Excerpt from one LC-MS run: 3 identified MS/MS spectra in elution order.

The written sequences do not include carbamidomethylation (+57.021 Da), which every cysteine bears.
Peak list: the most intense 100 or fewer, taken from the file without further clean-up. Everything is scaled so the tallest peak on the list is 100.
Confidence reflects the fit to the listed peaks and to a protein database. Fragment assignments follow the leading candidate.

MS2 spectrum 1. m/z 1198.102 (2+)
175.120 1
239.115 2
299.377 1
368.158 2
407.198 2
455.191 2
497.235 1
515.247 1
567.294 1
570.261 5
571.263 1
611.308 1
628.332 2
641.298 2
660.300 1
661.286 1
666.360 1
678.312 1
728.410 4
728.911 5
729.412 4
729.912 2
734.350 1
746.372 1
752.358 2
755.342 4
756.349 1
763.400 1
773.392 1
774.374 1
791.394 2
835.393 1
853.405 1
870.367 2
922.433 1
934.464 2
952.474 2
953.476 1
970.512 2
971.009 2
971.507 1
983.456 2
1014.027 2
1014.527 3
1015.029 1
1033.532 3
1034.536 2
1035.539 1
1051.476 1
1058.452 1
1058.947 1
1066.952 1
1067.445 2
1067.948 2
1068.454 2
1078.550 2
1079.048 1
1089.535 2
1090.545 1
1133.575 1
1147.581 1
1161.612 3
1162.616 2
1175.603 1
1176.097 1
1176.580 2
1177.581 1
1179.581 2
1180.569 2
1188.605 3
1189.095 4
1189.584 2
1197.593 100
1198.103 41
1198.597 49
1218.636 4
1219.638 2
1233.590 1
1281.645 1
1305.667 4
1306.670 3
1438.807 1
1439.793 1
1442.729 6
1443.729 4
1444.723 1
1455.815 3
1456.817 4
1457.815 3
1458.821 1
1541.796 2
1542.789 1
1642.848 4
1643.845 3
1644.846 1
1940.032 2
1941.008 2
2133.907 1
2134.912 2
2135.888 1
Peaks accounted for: y(1) +R at 175.120, y(5) at 567.294, y(6) +V at 666.360, y(11) at 1161.612, y(12) +G at 1218.636, y(13) +S at 1305.667, y(14) +H at 1442.729, y(15) +V at 1541.796, y(16) +T at 1642.848, y(19)++ +PTV at 970.512, y(20)++ +S at 1014.027, y(21)++ +E at 1078.550, b(2) +TH at 239.115, b(3) +E at 368.158, b(4) +S at 455.191, b(7) +PTV at 752.358, b(8) +T at 853.405, b(9) +V at 952.474, b(10) +H at 1089.535, b(11) +S at 1176.580, b(12) +G at 1233.590, b(7)-H2O at 734.350, b(8)-H2O at 835.393, b(9)-H2O at 934.464, precursor-H2O++ at 1188.605, b(9) iso1 at 953.476, y(19)++ iso1 at 971.009, y(19)++ iso2 at 971.507, y(20)++ iso1 at 1014.527, y(20)++ iso2 at 1015.029, y(21)++ iso1 at 1079.048, b(10) iso1 at 1090.545, y(11) iso1 at 1162.616, b(11) iso1 at 1177.581, y(12) iso1 at 1219.638, y(13) iso1 at 1306.670, y(14) iso1 at 1443.729, y(14) iso2 at 1444.723, y(15) iso1 at 1542.789, y(16) iso1 at 1643.845, y(16) iso2 at 1644.846
Likeliest peptide: THESPTVTVHSGPPGMLVASYAR as its M+1 isotope
Est. probability: 0.99
Modifications: none | Matched intensity: 22% | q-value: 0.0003

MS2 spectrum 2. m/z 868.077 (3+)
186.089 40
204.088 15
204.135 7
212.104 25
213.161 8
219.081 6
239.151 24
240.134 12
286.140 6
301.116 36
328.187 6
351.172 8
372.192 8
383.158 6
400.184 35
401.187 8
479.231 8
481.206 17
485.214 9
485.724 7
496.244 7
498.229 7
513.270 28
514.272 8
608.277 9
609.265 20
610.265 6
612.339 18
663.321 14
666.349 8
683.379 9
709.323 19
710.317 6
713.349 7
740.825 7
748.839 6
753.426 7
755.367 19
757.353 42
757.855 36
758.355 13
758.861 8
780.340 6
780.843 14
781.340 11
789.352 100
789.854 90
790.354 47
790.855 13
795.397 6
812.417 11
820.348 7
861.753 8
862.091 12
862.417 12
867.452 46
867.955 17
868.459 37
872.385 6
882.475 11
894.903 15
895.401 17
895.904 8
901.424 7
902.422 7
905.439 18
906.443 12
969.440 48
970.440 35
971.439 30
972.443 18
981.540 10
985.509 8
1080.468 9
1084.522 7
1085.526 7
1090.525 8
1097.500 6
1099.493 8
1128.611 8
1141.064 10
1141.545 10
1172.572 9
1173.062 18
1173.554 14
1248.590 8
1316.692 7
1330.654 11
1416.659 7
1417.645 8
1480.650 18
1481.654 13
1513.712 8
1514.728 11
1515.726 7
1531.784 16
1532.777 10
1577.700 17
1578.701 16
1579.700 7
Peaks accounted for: y(2) +GK at 204.135, y(3) +M(ox) at 351.172, y(4) +Q at 479.231, y(5) +E at 608.277, y(6) +T at 709.323, y(7) +Y at 872.385, y(8) +P at 969.440, y(9) +Q at 1097.500, y(13) at 1480.650, y(13)++ at 740.825, y(14) +P at 1577.700, y(14)++ at 789.352, y(16)++ +PN at 894.903, b(2) +NA at 186.089, b(3) +D at 301.116, b(4) +V at 400.184, b(5) +L at 513.270, b(6) +V at 612.339, b(7) +A at 683.379, b(8) +E at 812.417, y(8)-CH4SO at 905.439, y(9)-NH3 at 1080.468, y(14)-CH4SO++ at 757.353, y(14)-H2O++ at 780.340, y(14)-NH3++ at 780.843, y(21)-H2O++ at 1141.545, b(4)-NH3 at 383.158, b(5)-NH3 at 496.244, b(7)-NH3 at 666.349, b(8)-NH3 at 795.397, a(4) at 372.192, internal-PN at 212.104, internal-VL at 213.161, internal-ADV at 286.140, internal-DVL at 328.187, internal-PPGND at 481.206, internal-PPGNDQ at 609.265, b(4) iso1 at 401.187, b(5) iso1 at 514.272, internal-PPGNDQ iso1 at 610.265, y(14)-CH4SO++ iso1 at 757.855, y(14)-CH4SO++ iso2 at 758.355, y(14)-CH4SO++ iso3 at 758.861, y(14)-NH3++ iso1 at 781.340, y(14)++ iso1 at 789.854, y(14)++ iso2 at 790.354, y(14)++ iso3 at 790.855, y(16)++ iso1 at 895.401, y(16)++ iso2 at 895.904, y(8)-CH4SO iso1 at 906.443, y(8) iso1 at 970.440, y(8) iso2 at 971.439, y(8) iso3 at 972.443, y(13) iso1 at 1481.654, y(14) iso1 at 1578.701, y(14) iso2 at 1579.700
Likeliest peptide: NADVLVAEPNPPGNDQPYTEQM(ox)GK as its M+2 isotope
Est. probability: 0.99
Modifications: oxidation on M22 | Matched intensity: 68% | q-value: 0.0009

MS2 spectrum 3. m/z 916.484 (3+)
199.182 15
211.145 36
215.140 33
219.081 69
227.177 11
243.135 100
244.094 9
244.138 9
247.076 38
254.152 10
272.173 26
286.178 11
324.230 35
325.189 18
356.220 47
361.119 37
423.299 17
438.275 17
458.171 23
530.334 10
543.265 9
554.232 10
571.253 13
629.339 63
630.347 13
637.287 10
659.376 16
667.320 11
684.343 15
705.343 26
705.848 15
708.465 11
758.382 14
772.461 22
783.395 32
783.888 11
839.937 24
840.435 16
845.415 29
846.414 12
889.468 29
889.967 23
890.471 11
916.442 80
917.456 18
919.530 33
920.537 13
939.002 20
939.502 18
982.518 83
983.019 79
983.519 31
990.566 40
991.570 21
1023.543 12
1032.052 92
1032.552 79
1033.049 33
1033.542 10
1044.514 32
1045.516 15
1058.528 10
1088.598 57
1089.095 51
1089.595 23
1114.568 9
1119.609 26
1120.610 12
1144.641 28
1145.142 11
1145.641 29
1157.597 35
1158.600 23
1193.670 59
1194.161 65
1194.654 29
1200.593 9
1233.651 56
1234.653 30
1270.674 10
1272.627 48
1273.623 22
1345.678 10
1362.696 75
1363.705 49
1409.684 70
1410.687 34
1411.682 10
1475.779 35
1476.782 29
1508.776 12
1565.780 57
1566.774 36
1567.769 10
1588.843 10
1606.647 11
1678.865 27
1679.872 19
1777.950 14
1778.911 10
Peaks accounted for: y(5) at 629.339, y(6) +E at 758.382, y(7) +S at 845.415, y(9) +QA at 1044.514, y(10) +L at 1157.597, y(11) +D at 1272.627, y(12) +H at 1409.684, y(12)++ at 705.343, y(14) +GV at 1565.780, y(14)++ at 783.395, y(15) +L at 1678.865, y(15)++ at 839.937, y(16)++ +V at 889.468, y(17)++ +V at 939.002, y(18)++ +S at 982.518, y(19)++ +V at 1032.052, y(20)++ +L at 1088.598, y(22)++ +PL at 1193.670, b(2) +DM at 247.076, b(3) +N at 361.119, b(4) +P at 458.171, b(5) +L at 571.253, b(6) +L at 684.343, y(19)-NH3++ at 1023.543, b(5)-NH3 at 554.232, b(6)-NH3 at 667.320, a(2) at 219.081, a(5) at 543.265, internal-LL-CO at 199.182, internal-PL at 211.145, internal-LL at 227.177, internal-VSV at 286.178, internal-PLL at 324.230, internal-NPL at 325.189, internal-PLLV at 423.299, internal-NPLL at 438.275, y(5) iso1 at 630.347, y(12)++ iso1 at 705.848, y(15)++ iso1 at 840.435, y(7) iso1 at 846.414, y(16)++ iso1 at 889.967, y(16)++ iso2 at 890.471, y(17)++ iso1 at 939.502, y(18)++ iso1 at 983.019, y(18)++ iso2 at 983.519, y(19)++ iso1 at 1032.552, y(19)++ iso2 at 1033.049, y(19)++ iso3 at 1033.542, y(9) iso1 at 1045.516, y(20)++ iso1 at 1089.095, y(20)++ iso2 at 1089.595, y(10) iso1 at 1158.600, y(22)++ iso1 at 1194.161, y(22)++ iso2 at 1194.654, y(11) iso1 at 1273.623, y(12) iso1 at 1410.687, y(12) iso2 at 1411.682, y(14) iso1 at 1566.774, y(14) iso2 at 1567.769, y(15) iso1 at 1679.872
Likeliest peptide: DMNPLLVSVVLGVHDLQASEPTQQR as its M+1 isotope
Est. probability: 0.99
Modifications: none | Matched intensity: 65% | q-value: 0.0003

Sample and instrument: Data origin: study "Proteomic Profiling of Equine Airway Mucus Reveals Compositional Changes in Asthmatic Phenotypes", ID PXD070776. Sampled organism(s): Equus caballus. Alcian Blue precipitation of mucus from cell-free BALF, resolubilisation, dialysis, FASP with Lys-C/trypsin digestion, C18 StageTip desalting; nano-LC (PepMap C18, 50 cm) on Q Exactive HF, data-dependent top-15, label-free quantification. Experimental condition: material: airway mucus from bronchoalveolar lavage fluid; extract: Alcian Blue precipitated mucus pellet, FASP tryptic digest. Enzymatic digestion was performed using trypsin. Run on Q Exactive HF, fragmented with HCD.